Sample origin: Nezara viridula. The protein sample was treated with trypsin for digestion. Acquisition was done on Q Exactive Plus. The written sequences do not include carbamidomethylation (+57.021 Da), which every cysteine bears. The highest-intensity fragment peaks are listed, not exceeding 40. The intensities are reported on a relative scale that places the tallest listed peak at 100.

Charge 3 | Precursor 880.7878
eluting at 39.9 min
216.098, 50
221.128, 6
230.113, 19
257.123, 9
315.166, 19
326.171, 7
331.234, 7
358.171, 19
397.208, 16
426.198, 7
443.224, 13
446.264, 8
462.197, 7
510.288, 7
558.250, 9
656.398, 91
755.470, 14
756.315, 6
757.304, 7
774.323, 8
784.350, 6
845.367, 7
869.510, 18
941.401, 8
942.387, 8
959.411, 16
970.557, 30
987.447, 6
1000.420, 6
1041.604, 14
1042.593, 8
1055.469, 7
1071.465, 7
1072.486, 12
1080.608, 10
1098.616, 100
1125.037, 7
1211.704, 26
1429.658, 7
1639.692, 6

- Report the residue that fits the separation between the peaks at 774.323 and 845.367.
  Spacing 71.044 -> alanine (A), residue mass 71.037.

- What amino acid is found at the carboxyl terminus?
  K, that is, lysine.

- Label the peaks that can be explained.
  331.23 y3 +AIK; 446.26 y4 +D; 656.40 y6 +PI; 755.47 y7 +V; 869.51 y8 +N; 970.56 y9 +T; 1041.60 y10 +A; 1098.62 y11 +G; 1211.70 y12 +I; 216.10 b2 +TN; 315.17 b3 +V; 443.22 b4 +Q; 558.25 b5 +D; 774.32 b7 +SE; 845.37 b8 +A; 959.41 b10 +GG; 1072.49 b11 +I; 1429.66 b14 +TQQ; 1080.61 y11-H2O; 426.20 b4-NH3; 756.32 b7-H2O; 757.30 b7-NH3; 941.40 b10-H2O; 942.39 b10-NH3; 1055.47 b11-NH3; 230.11 internal-TQ; 257.12 internal-QQ; 326.17 internal-PID; 358.17 internal-TQQ; 397.21 internal-PIDA

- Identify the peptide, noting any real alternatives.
  TNVQDSEAGGITQQIGATNVPIDAIK - 0.99

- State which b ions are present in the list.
  b2, b3, b4, b5, b7, b8, b10, b11 and b14.

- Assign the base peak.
  m/z 1098.616: y11, the last 11 residues (GATNVPIDAIK), charge 1+.

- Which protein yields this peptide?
  Tr-type G domain-containing protein (NEZAVI_LOCUS9804, A0A9P0HEW7), residues 690 to 715.

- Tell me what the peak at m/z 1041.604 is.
  The peak at m/z 1041.604 is y10: the last 10 residues (ATNVPIDAIK), charge 1+.